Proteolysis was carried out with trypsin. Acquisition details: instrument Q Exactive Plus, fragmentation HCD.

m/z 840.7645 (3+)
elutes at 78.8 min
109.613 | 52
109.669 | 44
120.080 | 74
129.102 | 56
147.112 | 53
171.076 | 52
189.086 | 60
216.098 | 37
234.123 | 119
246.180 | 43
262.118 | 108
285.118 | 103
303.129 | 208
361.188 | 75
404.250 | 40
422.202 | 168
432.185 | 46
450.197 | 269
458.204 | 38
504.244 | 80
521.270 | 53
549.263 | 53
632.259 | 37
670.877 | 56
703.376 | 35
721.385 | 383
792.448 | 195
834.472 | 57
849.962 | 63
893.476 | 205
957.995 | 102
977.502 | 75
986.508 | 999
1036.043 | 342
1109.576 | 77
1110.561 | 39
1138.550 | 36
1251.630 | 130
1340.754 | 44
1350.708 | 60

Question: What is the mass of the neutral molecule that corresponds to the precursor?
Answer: 2519.272 Da = 3 × (m/z − 1.00728).

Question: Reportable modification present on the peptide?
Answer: None to report.

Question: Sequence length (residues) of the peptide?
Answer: Length: 24 residues.

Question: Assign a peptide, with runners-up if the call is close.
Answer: STNFVGESDSRPPNVVIPGYGTVK - very high

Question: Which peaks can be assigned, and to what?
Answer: 120.080 is immonium F, 129.102 is y1-H2O, 147.112 is y1, 171.076 is b2-H2O, 189.086 is b2, 216.098 is int(TN), 234.123 is int(NF-CO), 246.180 is y2, 262.118 is int(NF), 285.118 is b3-H2O, 303.129 is b3, 361.188 is int(NFV), 404.250 is y4, 422.202 is a4, 432.185 is b4-H2O, 450.197 is b4, 521.270 is a5, 549.263 is b5, 670.877 is y13++, 703.376 is y7-H2O, 721.385 is y7, 792.448 is y15++, 834.472 is y8, 849.962 is y16++, 893.476 is y17++, 957.995 is y18++, 986.508 is y19++, 1036.043 is y20++, 1109.576 is y21++, 1340.754 is y13

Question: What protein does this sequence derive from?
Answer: Phosphoacetylglucosamine mutase (AXG93_3016s1350, A0A176WDF6), residues 431 to 454 (shared; other genes: 1).